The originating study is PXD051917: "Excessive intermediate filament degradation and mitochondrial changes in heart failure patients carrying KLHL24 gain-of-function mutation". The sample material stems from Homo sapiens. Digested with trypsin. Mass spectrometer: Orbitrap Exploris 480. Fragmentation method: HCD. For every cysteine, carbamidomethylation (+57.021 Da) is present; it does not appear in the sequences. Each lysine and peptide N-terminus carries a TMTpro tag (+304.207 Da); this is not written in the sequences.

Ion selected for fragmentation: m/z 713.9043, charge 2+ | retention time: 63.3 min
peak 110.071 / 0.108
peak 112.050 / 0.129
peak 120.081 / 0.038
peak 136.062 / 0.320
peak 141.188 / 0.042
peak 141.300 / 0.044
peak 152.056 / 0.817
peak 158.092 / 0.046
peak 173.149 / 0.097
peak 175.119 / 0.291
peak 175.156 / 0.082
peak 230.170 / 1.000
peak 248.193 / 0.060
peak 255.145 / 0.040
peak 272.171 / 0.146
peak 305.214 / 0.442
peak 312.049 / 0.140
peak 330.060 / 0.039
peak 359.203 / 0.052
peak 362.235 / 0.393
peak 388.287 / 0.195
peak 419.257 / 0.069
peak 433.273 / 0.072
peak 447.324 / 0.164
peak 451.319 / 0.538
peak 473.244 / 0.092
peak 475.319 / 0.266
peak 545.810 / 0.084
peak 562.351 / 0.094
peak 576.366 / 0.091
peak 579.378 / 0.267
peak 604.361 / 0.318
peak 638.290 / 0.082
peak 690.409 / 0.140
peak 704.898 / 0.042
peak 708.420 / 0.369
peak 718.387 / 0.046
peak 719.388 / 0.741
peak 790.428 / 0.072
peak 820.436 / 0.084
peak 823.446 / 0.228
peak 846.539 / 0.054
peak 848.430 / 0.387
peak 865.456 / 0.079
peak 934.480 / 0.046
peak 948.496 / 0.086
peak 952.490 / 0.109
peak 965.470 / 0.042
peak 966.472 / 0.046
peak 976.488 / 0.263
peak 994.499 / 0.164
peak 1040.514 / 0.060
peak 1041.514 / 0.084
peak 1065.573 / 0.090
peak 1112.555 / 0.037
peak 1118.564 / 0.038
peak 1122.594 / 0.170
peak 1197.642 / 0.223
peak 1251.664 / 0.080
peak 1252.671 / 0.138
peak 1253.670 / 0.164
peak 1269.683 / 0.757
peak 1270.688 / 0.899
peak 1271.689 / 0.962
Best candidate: GLEDEQK 99%
Elemental formula: C49[13C]14H105N11[15N]4O21; Calculated mass: 1425.7961 Da; Matched intensity: 39%; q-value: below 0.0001; Neutral mass: 1425.794 Da; Order taken from the database: none
Peak annotations: 305.214 -> cleaved tag, 362.235 -> b1, 447.324 -> a2, 451.319 -> y1, 475.319 -> b2, 562.351 -> y2-17, 576.366 -> a3, 579.378 -> y2, 604.361 -> b3, 690.409 -> y3-18, 704.898 -> precursor-18^2, 708.420 -> y3, 719.388 -> b4, 820.436 -> a5, 823.446 -> y4, 848.430 -> b5, 934.480 -> y5-18, 948.496 -> a6, 952.490 -> y5, 976.488 -> b6, 1065.573 -> y6